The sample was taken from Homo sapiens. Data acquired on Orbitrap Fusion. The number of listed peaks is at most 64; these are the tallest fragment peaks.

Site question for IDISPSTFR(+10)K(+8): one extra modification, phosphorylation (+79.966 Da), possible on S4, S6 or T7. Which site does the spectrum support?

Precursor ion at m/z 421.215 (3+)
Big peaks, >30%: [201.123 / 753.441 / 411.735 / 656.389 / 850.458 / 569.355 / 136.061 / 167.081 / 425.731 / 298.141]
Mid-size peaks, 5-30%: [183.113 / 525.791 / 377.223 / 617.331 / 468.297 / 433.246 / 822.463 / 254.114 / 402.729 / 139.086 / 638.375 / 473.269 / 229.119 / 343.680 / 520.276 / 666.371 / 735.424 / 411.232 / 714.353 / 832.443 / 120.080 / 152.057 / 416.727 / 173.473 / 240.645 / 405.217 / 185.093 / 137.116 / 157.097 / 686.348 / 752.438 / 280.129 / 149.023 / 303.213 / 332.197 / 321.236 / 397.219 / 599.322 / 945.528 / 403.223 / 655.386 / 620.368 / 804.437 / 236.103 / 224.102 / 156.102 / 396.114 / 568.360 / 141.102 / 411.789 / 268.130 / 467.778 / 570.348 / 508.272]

Fits S4, not S6: y6++ at 377.223, y5 at 656.389 and y6 at 753.441. A fit to y4 at 569.355, y5 at 656.389 and y6 at 753.441 is obtained with S4 and not with T7. The modification is assigned to S4: IDIS(ph)PSTFR(+10)K(+8).

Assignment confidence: 0.99
Fragment ions:
201.12,a2
753.44,y6
411.74,y7-H3PO4++
656.39,y5
569.36,y4
167.08,PS-H2O internal
525.79,y9-H3PO4++
377.22,y6++
822.46,y7-H3PO4
638.38,y5-H2O
229.12,b2
735.42,y6-H2O
411.23,b4-H3PO4
120.08,F immonium
185.09,PS internal
137.12,y1-H2O
157.10,PS-CO internal
321.24,y2
599.32,PSTFR(+10) internal
396.11,DIS(ph) internal
508.27,b5-H3PO4